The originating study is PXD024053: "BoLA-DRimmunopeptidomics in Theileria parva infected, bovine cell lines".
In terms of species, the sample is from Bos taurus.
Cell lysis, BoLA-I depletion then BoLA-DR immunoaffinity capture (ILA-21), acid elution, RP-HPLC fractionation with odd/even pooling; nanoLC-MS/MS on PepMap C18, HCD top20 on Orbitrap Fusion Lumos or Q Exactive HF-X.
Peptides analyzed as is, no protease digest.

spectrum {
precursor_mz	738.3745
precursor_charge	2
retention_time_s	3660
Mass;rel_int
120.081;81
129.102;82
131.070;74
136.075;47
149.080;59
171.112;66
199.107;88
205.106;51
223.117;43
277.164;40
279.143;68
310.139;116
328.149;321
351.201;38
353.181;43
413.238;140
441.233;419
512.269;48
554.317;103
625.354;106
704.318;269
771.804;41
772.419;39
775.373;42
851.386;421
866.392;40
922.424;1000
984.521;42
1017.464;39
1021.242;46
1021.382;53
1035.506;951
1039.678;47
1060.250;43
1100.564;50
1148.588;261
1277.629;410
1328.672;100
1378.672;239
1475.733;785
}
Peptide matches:
  PTEIIAFGDRIDE (prob. 99%)
Elemental formula: C65H102N16O23
Bonds covered: 9 of 12
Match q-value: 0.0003
Source protein: Peroxiredoxin-4 (PRDX4, Q9BGI2)
Observed mass: 1474.734 Da
Order taken from the database: G8-R10, I11-D12
Ion assignments: 120.081 is immonium F, 171.112 is a2, 199.107 is b2, 310.139 is b3-H2O, 328.149 is b3, 413.238 is a4, 441.233 is b4, 554.317 is b5, 625.354 is b6, 704.318 is y6, 772.419 is b7, 851.386 is y7, 922.424 is y8, 1035.506 is y9, 1100.564 is b10, 1148.588 is y10, 1277.629 is y11, 1328.672 is b12, 1378.672 is y12, 1475.733 is precursor